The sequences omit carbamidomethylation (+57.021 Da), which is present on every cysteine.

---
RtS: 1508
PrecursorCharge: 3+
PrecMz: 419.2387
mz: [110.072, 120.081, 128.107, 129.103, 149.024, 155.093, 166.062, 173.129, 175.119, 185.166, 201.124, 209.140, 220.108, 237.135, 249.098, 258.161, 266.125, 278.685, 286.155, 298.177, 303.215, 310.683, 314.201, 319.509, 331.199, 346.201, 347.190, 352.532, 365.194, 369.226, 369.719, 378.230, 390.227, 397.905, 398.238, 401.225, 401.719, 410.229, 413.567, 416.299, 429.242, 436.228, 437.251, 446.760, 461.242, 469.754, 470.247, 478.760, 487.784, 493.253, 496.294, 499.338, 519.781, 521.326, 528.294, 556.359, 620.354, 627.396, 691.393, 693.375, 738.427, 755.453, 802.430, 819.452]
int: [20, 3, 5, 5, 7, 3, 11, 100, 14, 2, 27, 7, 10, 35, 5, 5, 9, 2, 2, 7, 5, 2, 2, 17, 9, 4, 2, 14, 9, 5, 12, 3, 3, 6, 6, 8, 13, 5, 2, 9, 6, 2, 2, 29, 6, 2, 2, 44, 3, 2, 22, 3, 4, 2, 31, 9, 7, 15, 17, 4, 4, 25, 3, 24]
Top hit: SIVHQAGM[Oxidation]LKR (secure)
Formula: C53H94N18O15S
Share of listed intensity explained: 82%
Cleavages seen: 10 of 10
Taxon: Homo sapiens
Measured neutral mass: 1254.694 Da
Fragment ions: 110.072 immonium H, 173.129 a2, 175.119 y1, 201.124 b2, 209.140 internal VH-CO, 237.135 internal VH, 266.125 internal HQ, 278.685 y5-CH4SO++, 303.215 y2, 310.683 y5++, 314.201 y6-CH4SO++, 319.509 y8+++, 346.201 y6++, 347.190 b7++, 352.532 y9+++, 365.194 internal VHQ, 378.230 y7-CH4SO++, 390.227 y10+++, 397.905 p-CH4SO+++, 398.238 p-CH4SO+++ isotope, 401.719 y7-NH3++, 410.229 y7++, 413.567 p-NH3+++, 416.299 y3, 436.228 internal VHQA, 437.251 b4, 446.760 y8-CH4SO++, 470.247 y8-NH3++, 478.760 y8++, 496.294 y9-CH4SO++, 499.338 y4-CH4SO, 519.781 y9-NH3++, 528.294 y9++, 556.359 y5-CH4SO, 620.354 y5, 627.396 y6-CH4SO, 691.393 y6, 693.375 b7, 755.453 y7-CH4SO, 802.430 y7-NH3, 819.452 y7

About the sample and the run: The sample material stems from Homo sapiens. Note that fragmentation was by HCD.